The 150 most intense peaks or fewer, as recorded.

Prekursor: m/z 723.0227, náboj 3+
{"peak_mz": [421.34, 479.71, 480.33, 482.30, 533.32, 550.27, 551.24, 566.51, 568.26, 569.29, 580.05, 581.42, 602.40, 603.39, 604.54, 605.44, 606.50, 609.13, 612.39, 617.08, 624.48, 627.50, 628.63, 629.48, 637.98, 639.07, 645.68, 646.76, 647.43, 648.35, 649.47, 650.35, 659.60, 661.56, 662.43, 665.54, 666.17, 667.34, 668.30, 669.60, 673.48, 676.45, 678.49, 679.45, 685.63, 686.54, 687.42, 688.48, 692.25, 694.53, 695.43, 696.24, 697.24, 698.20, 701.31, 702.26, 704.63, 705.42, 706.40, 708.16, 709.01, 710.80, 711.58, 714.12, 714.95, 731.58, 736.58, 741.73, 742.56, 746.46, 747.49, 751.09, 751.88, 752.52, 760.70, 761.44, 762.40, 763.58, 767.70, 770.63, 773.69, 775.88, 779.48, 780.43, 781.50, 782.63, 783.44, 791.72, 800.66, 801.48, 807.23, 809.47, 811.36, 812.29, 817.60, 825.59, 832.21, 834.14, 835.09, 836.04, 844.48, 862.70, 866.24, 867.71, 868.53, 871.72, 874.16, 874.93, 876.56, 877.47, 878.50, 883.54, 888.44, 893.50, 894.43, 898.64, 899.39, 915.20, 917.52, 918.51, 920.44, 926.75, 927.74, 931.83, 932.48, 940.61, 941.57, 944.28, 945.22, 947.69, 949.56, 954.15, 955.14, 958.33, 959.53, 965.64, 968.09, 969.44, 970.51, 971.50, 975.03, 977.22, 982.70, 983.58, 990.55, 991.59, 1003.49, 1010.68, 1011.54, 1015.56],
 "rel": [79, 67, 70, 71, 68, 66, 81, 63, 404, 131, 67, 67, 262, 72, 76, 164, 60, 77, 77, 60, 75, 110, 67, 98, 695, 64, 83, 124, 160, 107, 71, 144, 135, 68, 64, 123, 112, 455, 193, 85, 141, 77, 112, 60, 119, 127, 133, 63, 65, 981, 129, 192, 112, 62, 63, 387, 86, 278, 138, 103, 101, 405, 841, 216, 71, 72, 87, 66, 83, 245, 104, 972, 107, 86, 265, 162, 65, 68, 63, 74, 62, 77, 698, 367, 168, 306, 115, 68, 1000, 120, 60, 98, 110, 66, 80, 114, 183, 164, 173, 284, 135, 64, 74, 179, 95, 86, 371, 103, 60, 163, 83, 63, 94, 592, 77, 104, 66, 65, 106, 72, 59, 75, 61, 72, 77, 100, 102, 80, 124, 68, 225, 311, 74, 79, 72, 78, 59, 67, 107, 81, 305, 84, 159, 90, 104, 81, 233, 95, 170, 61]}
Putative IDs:
  M[Oxidation]LNEDELRDAALLVFC[Carbamidomethyl]NK (confident, 99%)
Molecular formula: C92H151N25O31S2
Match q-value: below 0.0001
Protein match: ADP-ribosylation factor (A0A8W8MRV1)
Position in protein: 110-127
Protein's organism: Magallana gigas
Order not fixed by the main ion series: L2-E6, L7-A11, C16-K18
Assignments:
m/z 421.34: y3
m/z 568.26: y4
m/z 667.34: y5
m/z 893.50: y7
m/z 710.80: y12 2+
m/z 1010.68: y17 2+
m/z 637.98: b11 2+
m/z 694.53: b12 2+
m/z 751.09: b13 2+
m/z 800.66: b14 2+
m/z 874.16: b15 2+
m/z 954.15: y16 2+ or b16 2+
m/z 569.29: y4 isotope
m/z 668.30: y5 isotope
m/z 894.43: y7 isotope

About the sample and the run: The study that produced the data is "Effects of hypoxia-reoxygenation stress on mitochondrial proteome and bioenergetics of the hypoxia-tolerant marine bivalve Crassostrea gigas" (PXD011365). Organism(s): Magallana gigas. The sample: material: gill mitochondria; extract: phosphoprotein-enriched mitochondrial proteins. The proteins were cleaved with trypsin. Fragments were measured at unit resolution, so match them within 0.5 m/z.